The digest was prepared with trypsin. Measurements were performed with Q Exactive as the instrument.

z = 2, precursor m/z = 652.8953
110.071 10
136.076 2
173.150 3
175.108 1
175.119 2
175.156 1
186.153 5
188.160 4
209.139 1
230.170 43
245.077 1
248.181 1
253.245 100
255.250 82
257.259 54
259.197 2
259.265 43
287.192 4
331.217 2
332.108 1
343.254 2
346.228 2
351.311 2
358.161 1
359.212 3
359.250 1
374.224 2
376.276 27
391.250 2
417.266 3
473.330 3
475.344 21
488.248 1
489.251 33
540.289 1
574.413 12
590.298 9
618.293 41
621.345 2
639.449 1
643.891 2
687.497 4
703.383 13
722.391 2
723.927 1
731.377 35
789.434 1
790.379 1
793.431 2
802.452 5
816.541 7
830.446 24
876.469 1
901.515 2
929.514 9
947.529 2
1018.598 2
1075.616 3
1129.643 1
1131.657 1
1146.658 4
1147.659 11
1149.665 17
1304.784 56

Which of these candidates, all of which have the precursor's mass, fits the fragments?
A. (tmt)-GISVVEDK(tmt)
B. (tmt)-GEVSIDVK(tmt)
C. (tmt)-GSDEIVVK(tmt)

(C)
Matching b and y ions: 4 for A, 6 for B and 13 for C.

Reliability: 99%
What each peak is:
230.17: tag ion
259.20: a1
287.19: b1
332.11: int(SDE)
346.23: a2
358.16: int(DEI)
359.25: y1-NH3
374.22: b2
376.28: y1
475.34: y2
489.25: b3
574.41: y3
590.30: a4
618.29: b4
643.89: parent-H2O++
687.50: y4
703.38: a5
731.38: b5
802.45: a6
816.54: y5
830.45: b6
901.52: a7
929.51: b7
1018.60: y7
1304.78: parent